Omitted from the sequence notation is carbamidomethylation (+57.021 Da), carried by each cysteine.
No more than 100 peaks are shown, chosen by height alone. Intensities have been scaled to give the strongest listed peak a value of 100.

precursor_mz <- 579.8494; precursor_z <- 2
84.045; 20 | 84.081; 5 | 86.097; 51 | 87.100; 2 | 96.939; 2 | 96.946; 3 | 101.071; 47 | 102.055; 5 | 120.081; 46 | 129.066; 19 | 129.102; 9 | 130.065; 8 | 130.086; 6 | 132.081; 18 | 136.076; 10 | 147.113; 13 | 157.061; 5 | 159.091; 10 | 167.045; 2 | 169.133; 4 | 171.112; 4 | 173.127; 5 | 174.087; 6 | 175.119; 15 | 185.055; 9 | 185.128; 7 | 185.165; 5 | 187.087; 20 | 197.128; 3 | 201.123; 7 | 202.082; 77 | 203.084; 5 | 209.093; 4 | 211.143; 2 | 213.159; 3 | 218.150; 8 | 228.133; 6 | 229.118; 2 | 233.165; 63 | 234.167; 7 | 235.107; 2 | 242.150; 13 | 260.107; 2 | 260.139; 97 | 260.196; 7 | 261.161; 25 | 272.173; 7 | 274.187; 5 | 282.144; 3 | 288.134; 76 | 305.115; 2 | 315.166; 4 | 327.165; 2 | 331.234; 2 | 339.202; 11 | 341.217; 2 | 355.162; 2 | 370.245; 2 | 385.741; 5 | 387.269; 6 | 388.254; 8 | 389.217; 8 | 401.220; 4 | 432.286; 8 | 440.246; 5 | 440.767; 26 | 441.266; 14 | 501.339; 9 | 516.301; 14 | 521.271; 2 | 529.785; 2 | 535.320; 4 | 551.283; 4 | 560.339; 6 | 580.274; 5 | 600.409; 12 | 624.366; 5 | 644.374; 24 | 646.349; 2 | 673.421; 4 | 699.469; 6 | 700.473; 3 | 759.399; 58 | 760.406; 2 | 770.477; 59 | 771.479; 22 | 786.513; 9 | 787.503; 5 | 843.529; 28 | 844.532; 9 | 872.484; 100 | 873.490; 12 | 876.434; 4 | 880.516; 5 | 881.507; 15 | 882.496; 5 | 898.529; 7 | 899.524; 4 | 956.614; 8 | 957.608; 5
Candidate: FLQPLQTLAK - 99%
Mods: none; Formula: C55H91N13O14; Theoretical neutral mass: 1157.6808 Da; Error: +2.9 ppm; Share of listed intensity explained: 38%; Protein: N-alpha-acetyltransferase 15, NatA auxiliary subunit (PSYICH_LOCUS7140, A0A9P0CUE7); Taxon: Psylliodes chrysocephalus; Observed mass: 1157.684 Da; Order not shown by the fragments: F1-L2
Ion assignments: immonium Q-NH3 at 84.05, immonium K-NH3 at 84.08, immonium L/I at 86.10, immonium L/I isotope at 87.10, immonium Q at 101.07, immonium F at 120.08, y(1)-H2O at 129.10, y(1)-NH3 at 130.09, y(1) at 147.11, y(2)-NH3 at 201.12, y(2) at 218.15, a(2) at 233.17, a(2) isotope at 234.17, b(2) at 261.16, y(3) at 331.23, internal LQP at 339.20, y(7)++ at 385.74, b(3) at 389.22, y(4) at 432.29, internal PLQT at 440.25, y(8)-H2O++ at 440.77, y(8)-H2O++ isotope at 441.27, y(5) at 560.34, internal PLQTLA at 624.37, y(6) at 673.42, y(7) at 770.48, y(7) isotope at 771.48, y(8)-H2O at 880.52, y(8)-NH3 at 881.51, y(8) at 898.53

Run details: The sample comes from Psylliodes chrysocephalus. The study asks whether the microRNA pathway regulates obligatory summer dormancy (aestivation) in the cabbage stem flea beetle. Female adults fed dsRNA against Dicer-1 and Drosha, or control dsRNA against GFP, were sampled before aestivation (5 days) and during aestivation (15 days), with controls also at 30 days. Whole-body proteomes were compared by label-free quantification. Sample details: material: whole body, adult females (pool of 4). Protease: trypsin. The measurements used Q Exactive as the mass spectrometer and HCD for fragmentation.